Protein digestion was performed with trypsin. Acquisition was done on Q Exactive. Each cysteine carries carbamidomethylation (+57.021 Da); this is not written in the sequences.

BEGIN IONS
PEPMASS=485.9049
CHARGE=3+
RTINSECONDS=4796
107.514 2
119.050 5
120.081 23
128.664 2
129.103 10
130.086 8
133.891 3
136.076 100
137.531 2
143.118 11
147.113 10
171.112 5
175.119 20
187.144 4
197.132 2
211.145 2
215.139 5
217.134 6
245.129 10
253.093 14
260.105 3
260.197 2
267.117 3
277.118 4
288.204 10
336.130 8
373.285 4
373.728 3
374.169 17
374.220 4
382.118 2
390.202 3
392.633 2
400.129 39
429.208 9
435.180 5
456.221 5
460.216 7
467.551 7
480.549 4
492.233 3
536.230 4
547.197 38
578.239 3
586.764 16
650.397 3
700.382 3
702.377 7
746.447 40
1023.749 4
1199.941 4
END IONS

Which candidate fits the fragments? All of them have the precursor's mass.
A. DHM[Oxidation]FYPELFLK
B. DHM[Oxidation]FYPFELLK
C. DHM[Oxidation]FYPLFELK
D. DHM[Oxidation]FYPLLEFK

The answer is B. Matched b and y ions: 7 for A, 9 for B, 7 for C and 6 for D.

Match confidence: 99%
Peak assignments: F immonium = 120.081, y1-H2O = 129.103, y1-NH3 = 130.086, Y immonium = 136.076, y1 = 147.113, y3(2+) = 187.144, int PF-CO = 217.134, int PF = 245.129, b2 = 253.093, y2 = 260.197, int FE = 277.118, b3-CH4SO = 336.130, y3 = 373.285, y6(2+) = 373.728, int PFE = 374.169, b3-H2O = 382.118, int FEL = 390.202, b3 = 400.129, b4 = 547.197, y6 = 746.447